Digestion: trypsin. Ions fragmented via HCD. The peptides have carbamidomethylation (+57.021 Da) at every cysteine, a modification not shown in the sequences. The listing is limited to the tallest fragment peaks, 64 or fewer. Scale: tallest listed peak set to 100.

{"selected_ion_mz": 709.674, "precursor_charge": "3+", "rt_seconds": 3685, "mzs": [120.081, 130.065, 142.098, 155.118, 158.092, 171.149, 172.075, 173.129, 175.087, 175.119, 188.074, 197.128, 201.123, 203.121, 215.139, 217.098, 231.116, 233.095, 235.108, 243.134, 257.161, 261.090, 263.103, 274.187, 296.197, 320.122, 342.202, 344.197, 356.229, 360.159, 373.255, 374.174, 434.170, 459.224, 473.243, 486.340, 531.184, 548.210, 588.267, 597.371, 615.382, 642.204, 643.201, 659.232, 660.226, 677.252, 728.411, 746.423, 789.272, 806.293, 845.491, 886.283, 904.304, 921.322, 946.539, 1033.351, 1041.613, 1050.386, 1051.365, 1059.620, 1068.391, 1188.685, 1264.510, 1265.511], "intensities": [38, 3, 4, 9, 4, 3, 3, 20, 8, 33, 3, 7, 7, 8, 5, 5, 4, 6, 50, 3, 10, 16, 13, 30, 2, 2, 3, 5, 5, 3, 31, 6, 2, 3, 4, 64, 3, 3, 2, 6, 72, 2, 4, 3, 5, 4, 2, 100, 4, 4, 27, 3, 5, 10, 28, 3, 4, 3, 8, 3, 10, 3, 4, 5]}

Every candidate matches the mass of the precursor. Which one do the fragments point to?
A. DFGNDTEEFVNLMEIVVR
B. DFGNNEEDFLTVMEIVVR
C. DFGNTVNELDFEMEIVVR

Candidate B.

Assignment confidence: confident
Peak assignments:
| m/z | ion |
|---|---|
| 746.423 | y6 |
| 615.382 | y5 |
| 486.340 | y4 |
| 235.108 | a2 |
| 120.081 | Imm-F |
| 175.119 | y1 |
| 373.255 | y3 |
| 274.187 | y2 |
| 946.539 | y8 |
| 845.491 | y7 |
| 173.129 | TV-28 internal |
| 261.090 | ME internal |
| 263.103 | b2 |
| 257.161 | y2-17 |
| 921.322 | b8 |
| 1068.391 | b9 |
| 203.121 | VM-28 internal |
| 1051.365 | b9-17 |
| 197.128 | LT-18 internal |
| 201.123 | TV internal |
| 597.371 | y5-18 |
| 374.174 | MEI internal |
| 233.095 | ME-28 internal |
| 215.139 | LT internal |
| 356.229 | y3-17 |
| 1265.511 | b11-18 iso1 |
| 660.226 | b6-17 |
| 1264.510 | b11-18 |
| 1041.613 | y9-18 |
| 231.116 | VM internal |
| 158.092 | y1-17 |
| 806.293 | b7 |
| 789.272 | b7-17 |
| 473.243 | VMEI internal |
| 677.252 | b6 |
| 531.184 | b5-17 |
| 1050.386 | b9-18 |
| 360.159 | VME internal |
| 1188.685 | y10-18 |
| 1059.620 | y9 |
| 548.210 | b5 |
| 342.202 | EIV internal |
| 243.134 | EI internal |
| 320.122 | b3 |
| 434.170 | b4 |
| 728.411 | y6-18 |